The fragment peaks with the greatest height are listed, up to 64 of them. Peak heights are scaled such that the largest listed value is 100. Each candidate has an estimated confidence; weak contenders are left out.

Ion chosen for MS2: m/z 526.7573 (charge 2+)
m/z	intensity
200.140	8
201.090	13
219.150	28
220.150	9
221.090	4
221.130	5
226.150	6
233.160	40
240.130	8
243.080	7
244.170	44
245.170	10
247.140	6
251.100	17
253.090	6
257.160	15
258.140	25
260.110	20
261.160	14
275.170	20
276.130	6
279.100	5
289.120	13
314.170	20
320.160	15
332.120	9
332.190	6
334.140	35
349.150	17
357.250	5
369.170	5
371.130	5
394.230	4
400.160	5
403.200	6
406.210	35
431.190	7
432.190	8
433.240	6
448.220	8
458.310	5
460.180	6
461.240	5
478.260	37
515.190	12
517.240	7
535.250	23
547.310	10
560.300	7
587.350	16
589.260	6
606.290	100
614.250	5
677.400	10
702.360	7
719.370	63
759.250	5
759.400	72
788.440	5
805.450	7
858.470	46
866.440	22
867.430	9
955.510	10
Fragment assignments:
275.170: y2+
406.210: y3+
535.250: y4+
606.290: y5+
719.370: y6+
866.440: y7+
334.140: b3+
257.160: y2-H2O+
258.140: y2-NH3+
517.240: y4-H2O+
589.260: y5-NH3+
314.170: LAE internal
461.240: FLAE internal
Proposed peptide: DAFLAEMQK
Confidence: confident
Modified residues: none; Elemental formula: C46H73N11O15S

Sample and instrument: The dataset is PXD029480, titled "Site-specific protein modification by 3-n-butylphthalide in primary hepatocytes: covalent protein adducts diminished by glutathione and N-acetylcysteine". Sample organism: Rattus norvegicus. Primary rat hepatocyte proteins digested and analysed by LC-MS/MS on a Q Exactive HF-X to identify 3-OH-NBP-modified Cys, Lys and Ser sites. Enzyme: trypsin. Run on Q Exactive HF-X.